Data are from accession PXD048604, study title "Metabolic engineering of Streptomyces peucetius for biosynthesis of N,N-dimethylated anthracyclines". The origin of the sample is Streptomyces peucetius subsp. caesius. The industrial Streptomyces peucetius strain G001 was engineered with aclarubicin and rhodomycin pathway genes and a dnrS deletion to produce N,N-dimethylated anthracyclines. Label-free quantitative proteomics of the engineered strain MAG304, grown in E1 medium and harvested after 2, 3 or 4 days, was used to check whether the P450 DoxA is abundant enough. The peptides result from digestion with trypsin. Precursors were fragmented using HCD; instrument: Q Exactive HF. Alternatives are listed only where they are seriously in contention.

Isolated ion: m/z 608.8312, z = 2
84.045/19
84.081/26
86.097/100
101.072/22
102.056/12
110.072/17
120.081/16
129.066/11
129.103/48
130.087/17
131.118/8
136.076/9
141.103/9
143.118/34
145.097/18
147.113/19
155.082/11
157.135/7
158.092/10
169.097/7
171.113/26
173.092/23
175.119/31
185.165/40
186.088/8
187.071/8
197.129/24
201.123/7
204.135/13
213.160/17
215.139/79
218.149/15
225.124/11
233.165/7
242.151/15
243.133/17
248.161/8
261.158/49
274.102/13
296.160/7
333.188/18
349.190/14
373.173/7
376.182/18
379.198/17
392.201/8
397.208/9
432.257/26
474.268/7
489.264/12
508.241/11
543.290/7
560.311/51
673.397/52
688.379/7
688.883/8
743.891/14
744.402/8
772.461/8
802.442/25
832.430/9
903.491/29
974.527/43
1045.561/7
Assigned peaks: Imm-L/I 86.097 | a2 215.139 | y6 673.397 | y5 560.311 | y9 974.527 | y1 175.119 | y8 903.491 | y4 432.257 | y7 802.442 | internal-AT 173.092 | Imm-Q 101.072 | Imm-E-H2O 84.045 | internal-AT-CO 145.097 | y3 333.188 | b2 243.133 | internal-LQ 242.151 | a1 102.056 | b2-H2O 225.124 | internal-AT-H2O 155.082 | y1-NH3 158.092 | b4-H2O 397.208 | b3-H2O 296.160 | y5-NH3 543.290
Putative peptide: EIATELQVSAR
Probability correct: 99%
Modifications: none | Formula: C51H89N15O19 | Share of listed intensity explained: 51% | Bond coverage: 8 of 10 | Measured neutral mass: 1215.648 Da